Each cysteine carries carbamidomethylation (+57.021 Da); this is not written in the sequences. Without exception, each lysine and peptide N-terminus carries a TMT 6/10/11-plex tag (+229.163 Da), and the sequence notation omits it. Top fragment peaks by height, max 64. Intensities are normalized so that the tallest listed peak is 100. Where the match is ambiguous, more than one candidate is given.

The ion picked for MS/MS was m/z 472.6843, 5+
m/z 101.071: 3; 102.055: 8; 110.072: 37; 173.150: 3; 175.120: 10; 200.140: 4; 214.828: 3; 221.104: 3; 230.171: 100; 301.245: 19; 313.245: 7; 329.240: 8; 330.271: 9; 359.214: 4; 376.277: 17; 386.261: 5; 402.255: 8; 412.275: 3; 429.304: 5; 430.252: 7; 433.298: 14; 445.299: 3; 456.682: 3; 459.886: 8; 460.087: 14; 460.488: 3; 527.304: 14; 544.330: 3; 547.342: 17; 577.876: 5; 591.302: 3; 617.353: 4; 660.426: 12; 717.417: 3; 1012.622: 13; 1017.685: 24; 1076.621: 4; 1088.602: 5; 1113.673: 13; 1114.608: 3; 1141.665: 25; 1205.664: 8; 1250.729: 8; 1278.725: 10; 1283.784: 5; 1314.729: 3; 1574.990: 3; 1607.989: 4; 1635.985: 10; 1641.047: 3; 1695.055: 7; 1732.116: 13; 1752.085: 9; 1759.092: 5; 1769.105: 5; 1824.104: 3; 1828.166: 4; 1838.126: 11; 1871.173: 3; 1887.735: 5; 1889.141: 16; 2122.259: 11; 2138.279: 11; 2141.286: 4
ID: VM[Oxidation]DQKEHKLNGK
Confidence: 99%
Alternative assignments: n/a
Mods: oxidation on M2; Molecular formula: C92[13C]16H183N23[15N]4O28S; Calculated mass: 2358.3865 Da; Matched intensity: 64%; Bond coverage: 10 of 11; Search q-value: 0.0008; Observed mass: 2358.385 Da
Fragment assignments:
m/z 230.171: intact tag
m/z 110.072: H immonium
m/z 1141.665: b6-CH4SO
m/z 1017.685: y5
m/z 301.245: a1
m/z 376.277: y1
m/z 547.342: y3
m/z 527.304: b3-CH4SO
m/z 460.087: p-CH4SO^5 13C
m/z 433.298: y2
m/z 1012.622: b5-CH4SO
m/z 660.426: y4
m/z 1635.985: b8-CH4SO
m/z 1278.725: b7-CH4SO
m/z 1752.085: y9-NH3
m/z 102.055: E immonium
m/z 329.240: b1
m/z 1205.664: b6
m/z 459.886: p-CH4SO^5
m/z 1283.784: y7
m/z 577.876: y6++
m/z 1769.105: y9
m/z 1076.621: b5
m/z 591.302: b3
m/z 412.275: b2-CH4SO
m/z 1641.047: y8
m/z 101.071: Q immonium

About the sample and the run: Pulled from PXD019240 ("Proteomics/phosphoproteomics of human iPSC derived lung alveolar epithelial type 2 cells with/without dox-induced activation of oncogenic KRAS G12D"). Sample species: Homo sapiens. The sample: strain: iPSC line with NKX2-1 GFP and SFTPC tdTomato reporters; material: iPSC-derived alveolar epithelial type 2 cells; genotype: doxycycline-inducible KRAS G12D in AAVS1; extract: whole proteome; tmt mix: doxycycline vs vehicle. Peptides were generated by digestion with trypsin. Instrument: Q Exactive HF-X. The software merged each recognised isotope cluster into one peak at charge 1.